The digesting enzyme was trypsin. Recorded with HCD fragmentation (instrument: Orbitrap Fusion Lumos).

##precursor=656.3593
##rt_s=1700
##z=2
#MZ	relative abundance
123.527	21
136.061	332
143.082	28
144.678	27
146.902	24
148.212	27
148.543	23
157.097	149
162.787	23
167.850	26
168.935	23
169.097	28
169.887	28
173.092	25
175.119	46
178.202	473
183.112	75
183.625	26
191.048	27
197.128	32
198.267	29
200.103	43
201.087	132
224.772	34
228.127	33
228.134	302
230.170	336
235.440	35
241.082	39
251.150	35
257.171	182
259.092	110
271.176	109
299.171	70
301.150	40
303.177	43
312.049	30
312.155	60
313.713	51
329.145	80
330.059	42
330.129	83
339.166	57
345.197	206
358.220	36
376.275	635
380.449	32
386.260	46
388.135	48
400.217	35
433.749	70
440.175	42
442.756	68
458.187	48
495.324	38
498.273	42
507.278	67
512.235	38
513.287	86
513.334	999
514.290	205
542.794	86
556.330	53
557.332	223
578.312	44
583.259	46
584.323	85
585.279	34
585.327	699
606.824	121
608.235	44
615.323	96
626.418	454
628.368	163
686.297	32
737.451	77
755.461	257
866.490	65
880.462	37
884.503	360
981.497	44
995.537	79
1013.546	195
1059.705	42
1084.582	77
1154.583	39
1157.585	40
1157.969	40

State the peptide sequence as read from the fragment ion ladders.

The precursor appears at m/z 656.3593 with charge 2+; its neutral mass is 1310.704 Da.

y series | from C-terminus | start H2O + H+ (19.018):
y1 376.275: +357.257 = K(+229.16)
y2 513.334: +137.059 = H
y3 626.418: +113.084 = L/I
y4 755.461: +129.043 = E
y5 884.503: +129.042 = E
y6 1013.546: +129.043 = E
y7 1084.582: +71.036 = A
MH+ exceeds the last y ion by 227.13, corresponding to possibly A + R, or L/I + N, or Q + V

Starting from a proton (1.007), the b series reads from the N-terminus:
b 157.097: +156.090 = possibly R, or G + V
b 228.134: +71.037 = A
b 299.171: +71.037 = A
b 686.297: +387.126 = residues not identified by this step
Delta (MH+ - H2O - last b): 607.40 = residues not identified by this step

Partial sequence: [156.090]AAEEELHK[TMT6plex]. Each L may be isoleucine.

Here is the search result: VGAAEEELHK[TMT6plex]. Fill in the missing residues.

156.090 Da is VG, whose residues add up to 156.090.
The peptide's calculated mass is 1310.703 Da.

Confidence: firm
Fragment matches: 513.334 -> y2, 376.275 -> y1, 626.418 -> y3, 884.503 -> y5, 230.170 -> cleaved tag, 228.134 -> b3, 755.461 -> y4, 1013.546 -> y6, 157.097 -> b2, 201.087 -> int. AE, 606.824 -> y9^2, 259.092 -> int. EE, 271.176 -> a4, 542.794 -> y7^2, 330.129 -> int. AEE, 329.145 -> int. GAAE, 995.537 -> y6-H2O, 1084.582 -> y7, 737.451 -> y4-H2O, 299.171 -> b4, 433.749 -> y5-H2O^2, 442.756 -> y5^2, 507.278 -> y6^2, 866.490 -> y5-H2O, 388.135 -> int. EEE, 578.312 -> y8^2, 200.103 -> int. GAA, 498.273 -> y6-H2O^2, 241.082 -> int. EE-H2O, 495.324 -> y2-H2O, 251.150 -> int. LH, 686.297 -> b7, 143.082 -> int. AA, 173.092 -> int. AE-CO